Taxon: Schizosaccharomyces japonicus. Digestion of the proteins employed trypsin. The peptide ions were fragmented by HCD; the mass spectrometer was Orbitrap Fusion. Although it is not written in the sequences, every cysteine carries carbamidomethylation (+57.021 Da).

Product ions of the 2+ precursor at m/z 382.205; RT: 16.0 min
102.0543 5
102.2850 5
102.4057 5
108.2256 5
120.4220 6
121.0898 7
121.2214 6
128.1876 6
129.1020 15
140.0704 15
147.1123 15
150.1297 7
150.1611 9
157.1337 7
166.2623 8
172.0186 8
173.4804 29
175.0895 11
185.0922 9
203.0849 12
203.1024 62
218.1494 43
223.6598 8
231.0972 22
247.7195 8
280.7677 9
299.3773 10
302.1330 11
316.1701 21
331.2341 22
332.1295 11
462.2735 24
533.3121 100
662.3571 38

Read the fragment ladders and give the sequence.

In neutral form, the 2+ precursor at m/z 382.205 has a mass of 762.395 Da.

Here is the y series, read from the C-terminus and starting from water plus a proton (19.018):
y1 147.1123: +128.0945 = K
y2 218.1494: +71.0371 = A
y3 331.2341: +113.0847 = L/I
y4 462.2735: +131.0394 = M
y5 533.3121: +71.0386 = A
y6 662.3571: +129.0450 = E
From the last y ion up to MH+: 101.05 = T

b series, N-terminal end first, starting from the mass of a proton (1.007):
b2 231.0972: +230.0899 = a gap, perhaps E + T, or M + V
b3 302.1330: +71.0358 = A

We match the spectrum to TEAMLAK, calculated mass 762.395 Da. The ladders do not distinguish L from I.

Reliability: very strong
Annotation: 147.1123 is y_1 | 218.1494 is y_2 | 331.2341 is y_3 | 462.2735 is y_4 | 533.3121 is y_5 | 662.3571 is y_6 | 231.0972 is b_2 | 302.1330 is b_3 | 129.1020 is y_1-H2O | 203.1024 is a_2 | 175.0895 is int AM-CO | 203.0849 is int AM | 316.1701 is int AML | 332.1295 is int EAM | 102.0543 is imm(E)